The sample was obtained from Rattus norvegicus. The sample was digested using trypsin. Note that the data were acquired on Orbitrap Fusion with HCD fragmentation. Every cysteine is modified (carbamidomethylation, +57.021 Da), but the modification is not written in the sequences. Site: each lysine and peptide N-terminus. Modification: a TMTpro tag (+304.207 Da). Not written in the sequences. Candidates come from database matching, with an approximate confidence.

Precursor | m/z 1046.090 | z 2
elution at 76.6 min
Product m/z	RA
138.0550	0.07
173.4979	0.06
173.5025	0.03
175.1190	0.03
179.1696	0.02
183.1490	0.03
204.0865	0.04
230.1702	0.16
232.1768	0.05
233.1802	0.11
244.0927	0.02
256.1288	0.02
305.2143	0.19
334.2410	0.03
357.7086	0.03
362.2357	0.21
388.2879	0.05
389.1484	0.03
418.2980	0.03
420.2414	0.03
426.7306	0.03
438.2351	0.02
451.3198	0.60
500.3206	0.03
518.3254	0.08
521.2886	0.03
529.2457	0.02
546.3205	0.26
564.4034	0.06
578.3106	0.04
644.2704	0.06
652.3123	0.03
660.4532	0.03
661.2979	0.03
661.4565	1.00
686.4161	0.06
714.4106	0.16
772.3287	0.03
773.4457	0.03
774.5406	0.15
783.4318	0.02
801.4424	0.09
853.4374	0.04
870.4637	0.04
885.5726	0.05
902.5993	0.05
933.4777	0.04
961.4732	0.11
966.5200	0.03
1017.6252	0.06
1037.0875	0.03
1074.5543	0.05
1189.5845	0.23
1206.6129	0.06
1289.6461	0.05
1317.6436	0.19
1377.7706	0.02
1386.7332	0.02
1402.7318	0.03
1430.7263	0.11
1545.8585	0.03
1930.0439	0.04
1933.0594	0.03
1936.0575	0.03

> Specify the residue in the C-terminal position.
Lysine (K).

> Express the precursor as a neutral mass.
Neutral mass: 2090.165 Da; formula: (m/z − 1.00728) × 2.

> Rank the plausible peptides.
GPSPASCIDQLPIK
How sure: 99%

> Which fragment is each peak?
244.0927 (internal DQ), 256.1288 (internal SPA), 305.2143 (cleaved tag), 334.2410 (a1), 362.2357 (b1), 389.1484 (internal CID), 451.3198 (y1), 518.3254 (a3), 529.2457 (internal PASCI), 546.3205 (b3), 564.4034 (y2), 644.2704 (internal PASCID), 661.4565 (y3), 686.4161 (a5), 714.4106 (b5), 773.4457 (a6), 774.5406 (y4), 783.4318 (b6-H2O), 801.4424 (b6), 885.5726 (y5-NH3), 902.5993 (y5), 933.4777 (a7), 961.4732 (b7), 1017.6252 (y6), 1037.0875 (prec-H2O^2), 1074.5543 (b8), 1189.5845 (b9), 1289.6461 (a10), 1317.6436 (b10), 1377.7706 (y9), 1402.7318 (a11), 1430.7263 (b11), 1545.8585 (y11)